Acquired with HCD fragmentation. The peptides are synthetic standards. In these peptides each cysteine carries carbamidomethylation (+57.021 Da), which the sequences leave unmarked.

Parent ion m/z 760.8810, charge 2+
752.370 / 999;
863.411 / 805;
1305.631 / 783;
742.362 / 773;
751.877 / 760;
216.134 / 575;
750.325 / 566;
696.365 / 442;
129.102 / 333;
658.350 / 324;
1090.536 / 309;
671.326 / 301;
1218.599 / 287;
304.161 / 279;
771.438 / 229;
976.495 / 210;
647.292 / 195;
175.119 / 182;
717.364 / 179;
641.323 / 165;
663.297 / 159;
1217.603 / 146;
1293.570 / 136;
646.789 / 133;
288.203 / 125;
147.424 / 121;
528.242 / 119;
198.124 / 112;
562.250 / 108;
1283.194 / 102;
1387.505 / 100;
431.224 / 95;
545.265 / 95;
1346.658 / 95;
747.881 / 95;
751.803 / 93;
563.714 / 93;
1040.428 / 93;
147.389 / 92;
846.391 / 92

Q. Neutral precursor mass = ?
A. A neutral mass of 1519.747 Da follows from (m/z − 1.00728) × 2.

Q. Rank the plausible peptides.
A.
1. SKSQNILSTEEER (99%)

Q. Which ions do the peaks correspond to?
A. 175.119 is y1, 198.124 is b2-H2O, 216.134 is b2, 304.161 is y2, 431.224 is b4, 528.242 is b5-NH3, 545.265 is b5, 562.250 is y4, 641.323 is b6-NH3, 658.350 is b6, 663.297 is y5, 717.364 is y12^2, 750.325 is y6, 751.877 is parent-H2O^2, 752.370 is parent-NH3^2, 771.438 is b7, 846.391 is y7-NH3, 863.411 is y7, 976.495 is y8, 1090.536 is y9, 1217.603 is b11, 1218.599 is y10, 1305.631 is y11, 1346.658 is b12